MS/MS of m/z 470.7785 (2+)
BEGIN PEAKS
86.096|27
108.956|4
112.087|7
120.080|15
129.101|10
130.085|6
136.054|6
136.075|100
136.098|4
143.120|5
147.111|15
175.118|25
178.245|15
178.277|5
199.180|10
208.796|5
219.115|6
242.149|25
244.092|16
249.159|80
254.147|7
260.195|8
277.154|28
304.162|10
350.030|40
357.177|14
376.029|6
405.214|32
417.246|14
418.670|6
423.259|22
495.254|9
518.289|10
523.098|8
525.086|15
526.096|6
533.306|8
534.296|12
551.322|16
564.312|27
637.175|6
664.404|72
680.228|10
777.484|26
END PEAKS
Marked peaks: y1 = 147.111; y2 = 260.195; y3 = 423.259; y4 = 551.322; y5 = 664.404; y6 = 777.484; b2 = 277.154; b4 = 518.289; y1-H2O = 129.101; y1-NH3 = 130.085; y4-H2O = 533.306; y4-NH3 = 534.296; a2 = 249.159; internal IQ = 242.149; internal IQY = 405.214; immonium L/I = 86.096; immonium Y = 136.075
Candidates:
1. YLIQYIK - 0.99
Molecular formula: C47H73N9O11
Calculated mass: 939.5430 Da
Error: -0.5 ppm
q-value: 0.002
Precursor neutral mass: 939.542 Da

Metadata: The proteins underwent trypsin digestion. Precursors were fragmented using HCD.